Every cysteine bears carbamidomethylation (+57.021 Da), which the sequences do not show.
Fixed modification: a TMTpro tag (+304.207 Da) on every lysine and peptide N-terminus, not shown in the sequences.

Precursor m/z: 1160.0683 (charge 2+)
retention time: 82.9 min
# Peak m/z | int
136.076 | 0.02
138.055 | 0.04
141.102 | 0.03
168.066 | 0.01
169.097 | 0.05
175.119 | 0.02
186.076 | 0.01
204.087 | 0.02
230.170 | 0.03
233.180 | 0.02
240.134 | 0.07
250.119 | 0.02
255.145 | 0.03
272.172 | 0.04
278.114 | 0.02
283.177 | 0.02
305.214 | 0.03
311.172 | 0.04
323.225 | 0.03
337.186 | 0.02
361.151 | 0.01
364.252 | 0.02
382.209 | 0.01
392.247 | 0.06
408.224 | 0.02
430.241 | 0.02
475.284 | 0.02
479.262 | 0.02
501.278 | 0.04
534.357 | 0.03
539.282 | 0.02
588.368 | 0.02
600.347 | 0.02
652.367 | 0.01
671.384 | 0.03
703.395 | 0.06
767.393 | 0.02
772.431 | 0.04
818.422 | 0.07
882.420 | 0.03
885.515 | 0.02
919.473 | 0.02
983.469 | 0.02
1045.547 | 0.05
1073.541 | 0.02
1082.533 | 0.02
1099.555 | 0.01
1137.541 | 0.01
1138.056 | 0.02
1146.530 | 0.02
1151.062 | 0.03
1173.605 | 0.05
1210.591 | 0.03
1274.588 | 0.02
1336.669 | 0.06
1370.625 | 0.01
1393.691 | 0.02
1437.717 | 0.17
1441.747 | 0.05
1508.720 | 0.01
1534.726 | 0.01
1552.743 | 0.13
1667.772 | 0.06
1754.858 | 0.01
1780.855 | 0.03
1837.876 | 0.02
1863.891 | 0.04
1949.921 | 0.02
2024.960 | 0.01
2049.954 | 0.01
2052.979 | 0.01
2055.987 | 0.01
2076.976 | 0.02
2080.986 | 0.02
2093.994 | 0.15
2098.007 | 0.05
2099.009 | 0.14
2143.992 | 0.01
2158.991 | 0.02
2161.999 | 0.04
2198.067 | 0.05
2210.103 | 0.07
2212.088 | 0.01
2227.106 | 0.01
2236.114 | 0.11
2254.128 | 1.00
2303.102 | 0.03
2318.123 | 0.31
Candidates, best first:
- SM(+15.99)IDDTYQCLTAVAGTPR: confident
Modified residues: oxidation on M2
Chemical formula: C91[13C]7H160N24[15N]2O34S2
Calculated monoisotopic mass: 2318.1207 Da
Precursor error: +0.6 ppm
Matched intensity: 34%
From protein: Neurochondrin (Ncdn, O35095)
Observed mass: 2318.122 Da
Fragment assignments: {"136.076": "imm. Y", "175.119": "y1+", "255.145": "y2-NH3+", "272.172": "y2+", "305.214": "tag ion", "364.252": "a1+", "392.247": "b1+", "430.241": "y4+", "475.284": "b2-CH4SO+", "501.278": "y5+", "539.282": "b2+", "588.368": "b3-CH4SO+", "600.347": "y6+", "652.367": "b3+", "671.384": "y7+", "703.395": "b4-CH4SO+", "767.393": "b4+", "772.431": "y8+", "818.422": "b5-CH4SO+", "882.420": "b5+", "885.515": "y9+", "919.473": "b6-CH4SO+", "983.469": "b6+", "1045.547": "y10+", "1082.533": "b7-CH4SO+", "1146.530": "b7+", "1151.062": "prec-H2O++", "1173.605": "y11+", "1210.591": "b8-CH4SO+", "1274.588": "b8+", "1336.669": "y12+", "1370.625": "b9-CH4SO+", "1437.717": "y13+", "1534.726": "y14-H2O+", "1552.743": "y14+", "1667.772": "y15+", "1754.858": "b13-CH4SO+", "1780.855": "y16+", "1863.891": "y17-CH4SO+"}

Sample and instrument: Sample origin: Rattus norvegicus. Sample details: material: hippocampus; time: young adult (8 weeks old at start); tmt mix: ethanol gavage and water gavage rats; fraction: 4. The proteins had been digested by trypsin. These spectra were measured on Q Exactive HF.